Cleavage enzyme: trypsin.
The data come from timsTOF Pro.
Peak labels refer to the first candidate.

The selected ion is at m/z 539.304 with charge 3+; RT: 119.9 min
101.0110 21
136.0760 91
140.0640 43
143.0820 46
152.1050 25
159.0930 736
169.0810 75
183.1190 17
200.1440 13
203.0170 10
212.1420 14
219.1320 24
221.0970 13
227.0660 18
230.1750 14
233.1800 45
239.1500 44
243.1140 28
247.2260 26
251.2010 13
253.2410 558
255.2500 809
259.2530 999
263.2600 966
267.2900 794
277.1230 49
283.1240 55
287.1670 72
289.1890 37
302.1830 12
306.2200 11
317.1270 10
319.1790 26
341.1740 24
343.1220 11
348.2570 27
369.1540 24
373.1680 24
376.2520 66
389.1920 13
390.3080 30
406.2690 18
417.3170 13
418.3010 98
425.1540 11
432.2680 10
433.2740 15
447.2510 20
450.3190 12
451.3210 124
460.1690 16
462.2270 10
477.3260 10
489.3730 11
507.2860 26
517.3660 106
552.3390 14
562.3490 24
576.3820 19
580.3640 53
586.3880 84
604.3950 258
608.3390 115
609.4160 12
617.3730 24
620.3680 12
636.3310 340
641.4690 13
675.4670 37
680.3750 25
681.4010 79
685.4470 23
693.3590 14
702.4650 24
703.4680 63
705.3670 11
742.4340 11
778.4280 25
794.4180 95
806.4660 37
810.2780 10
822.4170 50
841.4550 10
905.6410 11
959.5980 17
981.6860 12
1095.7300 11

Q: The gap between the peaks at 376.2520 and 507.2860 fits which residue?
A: Gap: 131.0340 | Match: methionine (M) | Residue mass: 131.0405

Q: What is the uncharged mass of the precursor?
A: Neutral mass = 3 × (m/z − 1.00728) = 1614.890 Da.

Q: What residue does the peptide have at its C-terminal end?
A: K, that is, lysine.

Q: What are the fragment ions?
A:
451.3210	y1
580.3640	y2
681.4010	y3
376.2520	b1
507.2860	b2
636.3310	b3
822.4170	b4
562.3490	y2-H2O
348.2570	a1
608.3390	a3
794.4180	a4
159.0930	Imm-W

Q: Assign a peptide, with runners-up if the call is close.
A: (+304.21)-AMEWITEK(+304.21) [99%]

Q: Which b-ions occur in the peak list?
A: b1, b2, b3 and b4.

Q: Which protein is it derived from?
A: 6-phosphofructokinase (H671_3g9260, A0A061I9H2), residues 759 to 766 (not unique: other genes encoding it, 2).

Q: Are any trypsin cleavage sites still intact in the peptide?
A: Missed cleavages: none.

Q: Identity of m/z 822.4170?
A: The signal at m/z 822.4170 corresponds to b4, namely the first 4 residues (AMEW), charge 1+.